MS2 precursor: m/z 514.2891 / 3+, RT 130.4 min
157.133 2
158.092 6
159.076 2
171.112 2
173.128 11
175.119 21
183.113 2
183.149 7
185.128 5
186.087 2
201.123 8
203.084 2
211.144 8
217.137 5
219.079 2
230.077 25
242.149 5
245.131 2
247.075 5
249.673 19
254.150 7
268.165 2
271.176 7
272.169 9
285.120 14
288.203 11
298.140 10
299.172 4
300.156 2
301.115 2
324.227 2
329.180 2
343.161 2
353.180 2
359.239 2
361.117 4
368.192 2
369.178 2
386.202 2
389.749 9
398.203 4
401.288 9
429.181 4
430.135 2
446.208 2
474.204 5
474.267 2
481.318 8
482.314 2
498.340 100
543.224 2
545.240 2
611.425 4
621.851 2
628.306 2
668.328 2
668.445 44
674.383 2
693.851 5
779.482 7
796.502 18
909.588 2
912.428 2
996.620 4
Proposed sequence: GGDMLASLQGLPLLR
Estimated confidence: 0.99
Molecular formula: C67H117N19O20S
Calculated monoisotopic mass: 1539.8443 Da
Precursor mass error: +0.8 ppm
Share of listed intensity explained: 81%
Bonds covered: 12 of 14
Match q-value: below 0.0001
Species: Ruegeria pomeroyi
Precursor neutral mass: 1539.845 Da
Peak assignments:
157.133  internal-LA-28
158.092  y1-17
159.076  internal-AS
171.112  internal-GL
173.128  internal-SL-28
175.119  y1
183.113  internal-SL-18
183.149  internal-LP-28
185.128  internal-LA
186.087  internal-QG
201.123  internal-SL
211.144  internal-LP
217.137  internal-ML-28
219.079  internal-DM-28
230.077  b3
242.149  internal-LQ
245.131  internal-ML
247.075  internal-DM
249.673  y4(2+)
268.165  internal-GLP
271.176  y2-17
288.203  y2
299.172  internal-LQG
324.227  internal-LPL
329.180  internal-SLQ
361.117  b4
386.202  internal-SLQG
401.288  y3
446.208  a5
474.204  b5
481.318  y4-17
498.340  y4
545.240  b6
611.425  y5
668.445  y6
779.482  y7-17
796.502  y7
909.588  y8
912.428  b10-18
996.620  y9

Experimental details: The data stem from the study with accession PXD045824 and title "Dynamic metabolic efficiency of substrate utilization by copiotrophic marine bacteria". The study's record names Alteromonas macleodii and Ruegeria pomeroyi DSS-3. Conditions of this sample: strain: DSS-3; material: cells; medium: acetate. Protease for the digest: trypsin. Mass spectrometer used: Orbitrap Fusion.